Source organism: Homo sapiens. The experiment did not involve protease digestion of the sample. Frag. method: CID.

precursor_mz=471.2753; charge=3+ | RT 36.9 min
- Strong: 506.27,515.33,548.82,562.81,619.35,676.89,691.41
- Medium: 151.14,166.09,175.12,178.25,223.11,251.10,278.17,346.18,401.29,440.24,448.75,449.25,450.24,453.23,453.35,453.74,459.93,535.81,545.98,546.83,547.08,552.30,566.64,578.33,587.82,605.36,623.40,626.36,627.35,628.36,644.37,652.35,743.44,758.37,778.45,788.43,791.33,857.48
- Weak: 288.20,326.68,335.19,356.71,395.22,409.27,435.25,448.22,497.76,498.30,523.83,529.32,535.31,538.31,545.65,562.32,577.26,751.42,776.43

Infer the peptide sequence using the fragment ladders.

A neutral mass of 1410.804 Da follows from the precursor at m/z 471.2753 with charge 3+.

y ions, from the C-terminus, starting at water plus a proton (19.018):
y1 175.12: +156.10 = R
y2 288.20: +113.08 = L/I
y3 401.29: +113.09 = L/I
y4 515.33: +114.04 = N
y5 644.37: +129.04 = E
y6 743.44: +99.07 = V
y7 857.48: +114.04 = N
Mass difference, last y ion to MH+: 554.33 = an unread stretch

These steps get as far as [554.33 Da]NVENLLR, leaving the gaps open. I and L are not distinguished.

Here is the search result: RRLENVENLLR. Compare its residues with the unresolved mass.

RRLE accounts for the 554.33 gap (calc. 554.329).
The whole peptide comes to 1410.806 Da, against 1410.804 measured.

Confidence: very strong
Fragment annotation: 175.12 -> y1; 278.17 -> b4++; 288.20 -> y2; 326.68 -> b5-NH3++; 335.19 -> b5++; 401.29 -> y3; 409.27 -> b3-NH3; 449.25 -> b7++; 497.76 -> b8-NH3++; 498.30 -> y4-NH3; 506.27 -> b8++; 515.33 -> y4; 538.31 -> b4-NH3; 562.81 -> b9++; 619.35 -> b10++; 626.36 -> y5-H2O; 627.35 -> y5-NH3; 628.36 -> y10++; 644.37 -> y5; 652.35 -> b5-NH3; 743.44 -> y6; 751.42 -> b6-NH3; 857.48 -> y7